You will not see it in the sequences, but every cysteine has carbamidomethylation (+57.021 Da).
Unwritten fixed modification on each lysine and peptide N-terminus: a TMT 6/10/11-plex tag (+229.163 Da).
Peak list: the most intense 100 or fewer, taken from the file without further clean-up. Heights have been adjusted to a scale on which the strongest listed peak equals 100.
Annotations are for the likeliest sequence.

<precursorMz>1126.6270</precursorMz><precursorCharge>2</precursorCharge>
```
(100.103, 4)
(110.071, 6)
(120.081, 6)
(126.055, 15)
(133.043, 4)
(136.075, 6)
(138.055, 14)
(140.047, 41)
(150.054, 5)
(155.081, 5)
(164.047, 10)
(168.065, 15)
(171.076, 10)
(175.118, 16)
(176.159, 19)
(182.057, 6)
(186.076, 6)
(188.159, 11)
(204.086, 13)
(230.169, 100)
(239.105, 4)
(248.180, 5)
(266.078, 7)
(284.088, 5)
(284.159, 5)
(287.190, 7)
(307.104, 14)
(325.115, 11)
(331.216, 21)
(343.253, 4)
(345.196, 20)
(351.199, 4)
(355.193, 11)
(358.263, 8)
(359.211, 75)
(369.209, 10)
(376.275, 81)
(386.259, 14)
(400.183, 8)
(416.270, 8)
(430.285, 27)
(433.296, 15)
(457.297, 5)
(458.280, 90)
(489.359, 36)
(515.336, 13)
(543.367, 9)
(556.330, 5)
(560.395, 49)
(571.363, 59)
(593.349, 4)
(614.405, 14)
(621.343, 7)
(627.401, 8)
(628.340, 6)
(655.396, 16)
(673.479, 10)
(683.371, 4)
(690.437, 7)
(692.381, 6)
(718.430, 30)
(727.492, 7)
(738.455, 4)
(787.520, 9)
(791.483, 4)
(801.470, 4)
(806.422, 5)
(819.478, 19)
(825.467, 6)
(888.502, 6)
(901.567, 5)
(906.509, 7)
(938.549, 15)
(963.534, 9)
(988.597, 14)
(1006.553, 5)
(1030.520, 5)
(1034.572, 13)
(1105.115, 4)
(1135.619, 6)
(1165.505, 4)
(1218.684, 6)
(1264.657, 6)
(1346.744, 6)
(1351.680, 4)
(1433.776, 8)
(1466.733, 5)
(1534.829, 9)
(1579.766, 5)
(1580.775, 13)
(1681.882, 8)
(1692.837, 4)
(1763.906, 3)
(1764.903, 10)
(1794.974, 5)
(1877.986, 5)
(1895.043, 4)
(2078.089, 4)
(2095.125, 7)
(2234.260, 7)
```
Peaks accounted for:
ion	m/z
y1	376.275
y2	489.359
y3	560.395
y4	673.479
y5	787.520
y6	901.567
y7	988.597
y9	1218.684
y11	1346.744
y12	1433.776
y13	1534.829
y14	1681.882
y15	1794.974
b1	359.211
b2	458.280
b3	571.363
b4	718.430
b5	819.478
b6	906.509
b7	963.534
b8	1034.572
b9	1135.619
b10	1264.657
b11	1351.680
b13	1579.766
b15	1763.906
y1-H2O	358.263
b5-H2O	801.470
b6-H2O	888.502
a1	331.216
a2	430.285
a3	543.367
a4	690.437
a5	791.483
F immonium	120.081
intact tag	230.169
Peptide call: EVIFTSGATESNNIAIK
ID confidence: high
Mods: only the fixed ones | Elemental formula: C94[13C]8H168N22[15N]2O32 | Mass error: -3.2 ppm | Cleavages seen: 16 of 16 | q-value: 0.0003 | Protein match: cysteine desulfurase (NEMVEDRAFT_v1g174585, A7SUT0) | Organism: Nematostella vectensis | Observed mass: 2251.239 Da

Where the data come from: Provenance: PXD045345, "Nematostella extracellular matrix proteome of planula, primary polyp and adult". The specimen is from Nematostella vectensis. Proteolysis was carried out with trypsin. Instrument for these spectra: Q Exactive.